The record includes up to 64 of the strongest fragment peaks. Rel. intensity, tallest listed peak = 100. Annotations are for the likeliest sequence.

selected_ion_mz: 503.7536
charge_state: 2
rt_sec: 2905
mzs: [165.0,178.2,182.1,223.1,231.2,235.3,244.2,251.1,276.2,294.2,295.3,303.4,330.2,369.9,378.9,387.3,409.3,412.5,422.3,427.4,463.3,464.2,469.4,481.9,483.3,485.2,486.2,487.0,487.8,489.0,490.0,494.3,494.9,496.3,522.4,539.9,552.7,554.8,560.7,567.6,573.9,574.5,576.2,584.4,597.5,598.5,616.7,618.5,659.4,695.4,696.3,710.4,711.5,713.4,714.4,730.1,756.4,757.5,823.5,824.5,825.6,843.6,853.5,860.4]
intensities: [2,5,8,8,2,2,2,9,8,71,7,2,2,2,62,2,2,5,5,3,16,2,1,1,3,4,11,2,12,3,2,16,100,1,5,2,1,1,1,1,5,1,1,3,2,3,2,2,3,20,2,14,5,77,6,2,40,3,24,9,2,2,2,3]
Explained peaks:
prec-H2O²⁺ 494.9
b6 713.4
y2 294.2
y6²⁺ 378.9
y6 756.4
b6-H2O 695.4
b2 251.1
a2 223.1
y2-H2O 276.2
b6 13C 714.4
y7²⁺ 422.3
y4 522.4
b4 485.2
b5 598.5
y5 659.4
b7 860.4
y6 13C 757.5
b6-H2O 13C 696.3
Leading candidate: YSPHIDFK
Assignment confidence: confident
Calculated mass: 1005.4920 Da; Error: +0.7 ppm; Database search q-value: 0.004; Termini: one end was not made by the enzyme; Residues the ladder does not order: none

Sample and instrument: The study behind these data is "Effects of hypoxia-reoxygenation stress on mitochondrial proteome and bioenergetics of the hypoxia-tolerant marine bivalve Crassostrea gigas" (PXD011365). The origin of the sample is Magallana gigas. Conditions of this sample: material: gill mitochondria. Peptides were generated by digestion with trypsin. The fragmentation method was CID. Fragments were measured at unit resolution, so match them within 0.5 m/z.